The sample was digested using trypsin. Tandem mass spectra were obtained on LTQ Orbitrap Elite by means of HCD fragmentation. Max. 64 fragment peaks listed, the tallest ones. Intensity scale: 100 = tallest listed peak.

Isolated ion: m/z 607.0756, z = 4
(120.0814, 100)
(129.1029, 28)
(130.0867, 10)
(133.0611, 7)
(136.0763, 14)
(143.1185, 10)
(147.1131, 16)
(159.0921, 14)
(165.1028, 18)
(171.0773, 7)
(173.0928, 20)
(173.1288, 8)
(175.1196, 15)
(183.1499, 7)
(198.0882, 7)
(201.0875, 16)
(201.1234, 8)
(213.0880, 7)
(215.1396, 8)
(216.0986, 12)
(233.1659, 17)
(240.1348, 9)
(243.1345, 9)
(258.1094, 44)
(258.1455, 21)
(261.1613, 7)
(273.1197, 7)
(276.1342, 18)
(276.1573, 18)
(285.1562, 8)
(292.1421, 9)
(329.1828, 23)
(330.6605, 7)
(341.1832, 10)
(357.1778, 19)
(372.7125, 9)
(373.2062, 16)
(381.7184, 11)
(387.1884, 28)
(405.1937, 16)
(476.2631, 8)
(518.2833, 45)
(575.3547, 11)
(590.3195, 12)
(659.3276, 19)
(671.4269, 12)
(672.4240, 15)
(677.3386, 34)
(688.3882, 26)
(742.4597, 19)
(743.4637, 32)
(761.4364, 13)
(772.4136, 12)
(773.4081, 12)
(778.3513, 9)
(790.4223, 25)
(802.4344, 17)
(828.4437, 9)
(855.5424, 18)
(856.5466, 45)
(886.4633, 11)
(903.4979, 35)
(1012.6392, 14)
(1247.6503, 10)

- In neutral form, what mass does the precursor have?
  2424.273 Da. Working: subtract the proton mass 1.00728 from the m/z, then multiply by 4.

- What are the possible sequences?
  GPHLANSILFQSSGLTNGIIEEK
Estimated confidence: very high, 99%

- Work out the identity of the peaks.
  m/z 120.0814: immonium F
m/z 129.1029: y1-H2O
m/z 130.0867: y1-NH3
m/z 147.1131: y1
m/z 173.1288: internal SI-CO
m/z 198.0882: internal QS-H2O
m/z 201.1234: internal SI
m/z 215.1396: internal LT
m/z 216.0986: internal QS
m/z 233.1659: internal LF-CO
m/z 243.1345: internal IE
m/z 258.1455: y2-H2O
m/z 261.1613: internal LF
m/z 273.1197: internal ANS
m/z 276.1342: internal FQ
m/z 276.1573: y2
m/z 285.1562: internal NGI
m/z 292.1421: b3
m/z 329.1828: internal LTN
m/z 330.6605: b7-NH3 2+
m/z 387.1884: y3-H2O
m/z 476.2631: b5
m/z 518.2833: y4
m/z 659.3276: b7-H2O
m/z 677.3386: b7
m/z 688.3882: y6
m/z 772.4136: b8-H2O
m/z 790.4223: b8
m/z 802.4344: y7
m/z 1247.6503: y12

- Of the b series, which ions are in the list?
  b3, b5, b7 and b8.

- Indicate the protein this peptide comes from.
  Guanine nucleotide-binding protein-like 3 (GNL3, Q9BVP2), residues 445 to 467.